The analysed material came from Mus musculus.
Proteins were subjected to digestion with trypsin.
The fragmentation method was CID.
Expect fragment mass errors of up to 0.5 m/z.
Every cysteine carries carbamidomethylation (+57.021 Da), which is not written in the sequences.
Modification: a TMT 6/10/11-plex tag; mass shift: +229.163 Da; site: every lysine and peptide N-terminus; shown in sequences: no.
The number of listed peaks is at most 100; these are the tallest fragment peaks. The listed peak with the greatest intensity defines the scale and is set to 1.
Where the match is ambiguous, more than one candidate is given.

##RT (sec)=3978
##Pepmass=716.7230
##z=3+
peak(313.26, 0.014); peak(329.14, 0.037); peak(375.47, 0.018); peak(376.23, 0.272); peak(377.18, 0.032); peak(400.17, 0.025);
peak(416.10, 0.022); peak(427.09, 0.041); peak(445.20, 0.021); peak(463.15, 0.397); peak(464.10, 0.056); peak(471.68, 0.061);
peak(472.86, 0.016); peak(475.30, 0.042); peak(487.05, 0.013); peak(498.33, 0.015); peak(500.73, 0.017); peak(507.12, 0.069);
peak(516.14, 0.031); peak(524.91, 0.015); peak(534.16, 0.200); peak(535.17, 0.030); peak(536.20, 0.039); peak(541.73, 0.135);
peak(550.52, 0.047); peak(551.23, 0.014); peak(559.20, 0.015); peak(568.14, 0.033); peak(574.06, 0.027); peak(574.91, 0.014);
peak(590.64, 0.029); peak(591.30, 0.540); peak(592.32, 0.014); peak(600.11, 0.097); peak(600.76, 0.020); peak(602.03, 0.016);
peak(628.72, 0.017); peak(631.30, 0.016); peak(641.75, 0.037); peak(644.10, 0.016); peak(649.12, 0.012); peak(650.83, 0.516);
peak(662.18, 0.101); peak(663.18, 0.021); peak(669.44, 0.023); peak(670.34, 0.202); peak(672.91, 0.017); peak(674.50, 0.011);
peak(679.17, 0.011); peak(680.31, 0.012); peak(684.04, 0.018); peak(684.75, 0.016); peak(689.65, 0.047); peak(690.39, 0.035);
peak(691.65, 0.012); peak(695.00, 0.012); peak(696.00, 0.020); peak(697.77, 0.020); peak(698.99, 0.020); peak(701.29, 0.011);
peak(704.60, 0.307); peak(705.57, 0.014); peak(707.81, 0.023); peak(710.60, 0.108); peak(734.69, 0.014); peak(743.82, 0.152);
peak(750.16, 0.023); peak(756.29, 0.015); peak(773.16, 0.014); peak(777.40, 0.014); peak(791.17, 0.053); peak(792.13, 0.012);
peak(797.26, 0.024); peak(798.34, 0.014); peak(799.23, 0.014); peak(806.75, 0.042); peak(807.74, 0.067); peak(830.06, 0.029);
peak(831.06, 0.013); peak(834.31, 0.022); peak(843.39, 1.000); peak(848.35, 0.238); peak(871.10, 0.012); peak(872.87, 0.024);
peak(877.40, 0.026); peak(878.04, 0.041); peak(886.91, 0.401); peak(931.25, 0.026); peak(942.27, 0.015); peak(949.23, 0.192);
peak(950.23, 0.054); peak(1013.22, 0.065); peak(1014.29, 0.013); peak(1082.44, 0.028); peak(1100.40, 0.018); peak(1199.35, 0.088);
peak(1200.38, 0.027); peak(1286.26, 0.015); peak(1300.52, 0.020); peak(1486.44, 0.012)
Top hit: VAPTASDAASVTGEQASK
How sure: almost certain
Also possible: none in contention
PTMs: only the fixed ones | Formula: C85[13C]8H156N22[15N]2O33 | Calculated mass: 2147.1476 Da | Cleavages seen: 11 of 17 | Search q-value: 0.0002 | Peptide ends: one end was not made by the enzyme | Order not shown by the fragments: P3-A9
Peak labels: 376.23 is y1 | 463.15 is y2 | 534.16 is y3 | 662.18 is y4 | 791.17 is y5 | 848.35 is y6 | 949.23 is y7 | 475.30 is y7++ | 568.14 is y9++ | 329.14 is b1 | 400.17 is b2 | 1013.22 is b9 | 507.12 is b9++ | 550.52 is b10++ | 1199.35 is b11 | 600.11 is b11++ | 1300.52 is b12 | 650.83 is b12++ | 743.82 is b14++ | 807.74 is b15++ | 843.39 is b16++ | 886.91 is b17++ | 445.20 is y2-H2O | 516.14 is y3-H2O | 931.25 is y7-H2O | 1082.44 is b10-H2O | 541.73 is b10-H2O++ | 591.30 is b11-H2O++ | 641.75 is b12-H2O++ | 670.34 is b13-H2O++ | 834.31 is b16-H2O++ | 710.60 is precursor-H2O+++ | 377.18 is y1 isotope | 464.10 is y2 isotope | 535.17 is y3 isotope | 663.18 is y4 isotope | 792.13 is y5 isotope | 950.23 is y7 isotope | 1014.29 is b9 isotope | 1200.38 is b11 isotope